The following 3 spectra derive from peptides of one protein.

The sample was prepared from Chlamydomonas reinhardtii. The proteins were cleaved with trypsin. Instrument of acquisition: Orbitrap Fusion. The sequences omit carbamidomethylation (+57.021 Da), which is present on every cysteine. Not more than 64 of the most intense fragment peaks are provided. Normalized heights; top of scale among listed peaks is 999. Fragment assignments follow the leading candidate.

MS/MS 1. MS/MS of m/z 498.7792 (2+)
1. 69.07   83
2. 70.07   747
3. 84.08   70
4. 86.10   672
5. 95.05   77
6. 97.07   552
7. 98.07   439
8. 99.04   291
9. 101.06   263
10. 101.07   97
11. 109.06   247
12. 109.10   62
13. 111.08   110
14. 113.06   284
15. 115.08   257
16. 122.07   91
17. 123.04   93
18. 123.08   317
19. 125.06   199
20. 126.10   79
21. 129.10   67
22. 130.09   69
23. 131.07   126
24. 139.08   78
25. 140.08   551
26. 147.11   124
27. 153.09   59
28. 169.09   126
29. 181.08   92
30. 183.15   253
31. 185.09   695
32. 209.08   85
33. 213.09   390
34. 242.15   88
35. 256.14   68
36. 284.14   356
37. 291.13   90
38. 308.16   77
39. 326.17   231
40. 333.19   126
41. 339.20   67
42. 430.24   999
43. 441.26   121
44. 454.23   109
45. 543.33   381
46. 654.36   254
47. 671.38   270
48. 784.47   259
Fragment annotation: 147.11 -> y_1; 333.19 -> y_2; 430.24 -> y_3; 543.33 -> y_4; 671.38 -> y_5; 784.47 -> y_6; 441.26 -> y_7^2+; 213.09 -> b_2; 326.17 -> b_3; 454.23 -> b_4; 129.10 -> y_1-H2O; 130.09 -> y_1-NH3; 654.36 -> y_5-NH3; 308.16 -> b_3-H2O; 185.09 -> a_2; 242.15 -> internal LQ; 256.14 -> internal PW-CO; 284.14 -> internal PW; 339.20 -> internal PLQ; 70.07 -> imm. P; 84.08 -> imm. K-NH3; 86.10 -> imm. L/I; 101.07 -> imm. Q
Proposed peptide: DPLQLPWK, probability 0.99

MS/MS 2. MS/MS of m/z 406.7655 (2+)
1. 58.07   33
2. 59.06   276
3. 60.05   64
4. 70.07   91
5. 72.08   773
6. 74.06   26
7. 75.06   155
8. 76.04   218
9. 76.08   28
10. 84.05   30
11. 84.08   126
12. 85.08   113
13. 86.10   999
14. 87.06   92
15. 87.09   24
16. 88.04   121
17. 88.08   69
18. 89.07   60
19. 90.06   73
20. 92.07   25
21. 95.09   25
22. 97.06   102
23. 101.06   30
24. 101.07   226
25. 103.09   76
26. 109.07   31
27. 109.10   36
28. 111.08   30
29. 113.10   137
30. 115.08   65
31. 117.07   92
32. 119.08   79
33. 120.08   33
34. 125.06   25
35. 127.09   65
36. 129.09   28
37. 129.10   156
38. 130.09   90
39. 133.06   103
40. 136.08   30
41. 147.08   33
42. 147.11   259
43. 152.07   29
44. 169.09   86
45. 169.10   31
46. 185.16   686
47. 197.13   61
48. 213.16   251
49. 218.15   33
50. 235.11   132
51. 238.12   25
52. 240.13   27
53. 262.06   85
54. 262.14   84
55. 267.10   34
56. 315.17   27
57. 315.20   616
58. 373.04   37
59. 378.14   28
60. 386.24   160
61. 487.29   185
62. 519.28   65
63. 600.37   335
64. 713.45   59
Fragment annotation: 147.11 -> y_1; 218.15 -> y_2; 315.20 -> y_3; 386.24 -> y_4; 487.29 -> y_5; 600.37 -> y_6; 713.45 -> y_7; 213.16 -> b_2; 129.10 -> y_1-H2O; 130.09 -> y_1-NH3; 185.16 -> a_2; 169.10 -> internal AP; 240.13 -> internal APA; 70.07 -> imm. P; 72.08 -> imm. V; 74.06 -> imm. T; 84.08 -> imm. K-NH3; 86.10 -> imm. L/I
Proposed peptide: VLITAPAK, probability 0.99

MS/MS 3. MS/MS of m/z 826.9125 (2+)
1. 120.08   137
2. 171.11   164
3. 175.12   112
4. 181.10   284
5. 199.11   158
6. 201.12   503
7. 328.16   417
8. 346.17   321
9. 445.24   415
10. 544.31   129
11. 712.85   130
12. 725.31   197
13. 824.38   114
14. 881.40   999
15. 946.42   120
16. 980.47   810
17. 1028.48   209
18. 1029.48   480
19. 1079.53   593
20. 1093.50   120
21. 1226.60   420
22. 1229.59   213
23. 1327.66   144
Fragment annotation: 725.31 -> y_6; 824.38 -> y_7; 881.40 -> y_8; 980.47 -> y_9; 1079.53 -> y_10; 1226.60 -> y_11; 712.85 -> y_13^2+; 201.12 -> a_2; 171.11 -> internal PT-CO; 181.10 -> internal PT-H2O; 199.11 -> internal PT; 328.16 -> internal PTF-H2O; 346.17 -> internal PTF; 445.24 -> internal PTFV; 544.31 -> internal PTFVV; 120.08 -> imm. F
Proposed peptide: DIPTFVVGVNEGDYK, probability 0.99

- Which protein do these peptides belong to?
  Glyceraldehyde-3-phosphate dehydrogenase A, chloroplastic (GAPA, P50362).

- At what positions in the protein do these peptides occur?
  DPLQLPWK (117-124), VLITAPAK (155-162), DIPTFVVGVNEGDYK (165-179).

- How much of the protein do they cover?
  Sequence coverage: 31/374 residues, 8%.